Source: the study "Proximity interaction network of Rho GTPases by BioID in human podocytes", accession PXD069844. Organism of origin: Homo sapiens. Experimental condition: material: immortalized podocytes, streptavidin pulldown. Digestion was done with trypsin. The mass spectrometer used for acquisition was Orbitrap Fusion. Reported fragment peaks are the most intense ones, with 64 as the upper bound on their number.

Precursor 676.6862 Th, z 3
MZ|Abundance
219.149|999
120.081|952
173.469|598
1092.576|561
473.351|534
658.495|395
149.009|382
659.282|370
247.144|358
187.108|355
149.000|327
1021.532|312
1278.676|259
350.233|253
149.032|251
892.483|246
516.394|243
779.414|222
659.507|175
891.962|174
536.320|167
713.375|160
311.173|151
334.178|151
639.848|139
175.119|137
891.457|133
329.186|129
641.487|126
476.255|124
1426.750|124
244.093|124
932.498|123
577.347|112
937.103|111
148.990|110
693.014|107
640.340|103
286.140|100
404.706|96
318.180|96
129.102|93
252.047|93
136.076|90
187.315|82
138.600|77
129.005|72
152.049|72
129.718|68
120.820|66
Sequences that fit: {"FVADGIFK(cm)AELNEFLTR": 0.75}
Observed mass: 2027.037 Da
Annotated peaks: Imm-F 120.081 | y1 175.119 | a2 219.149 | int(NE) 244.093 | b2 247.144 | int(VAD) 286.140 | b3 318.180 | int(FK(cm)) 334.178 | y4 536.320 | y10^2 639.848 | y11^2 713.375 | y6 779.414 | y15^2 891.457 | y15^2 isotope 891.962 | y7 892.483 | y8 1021.532 | y9 1092.576 | y10 1278.676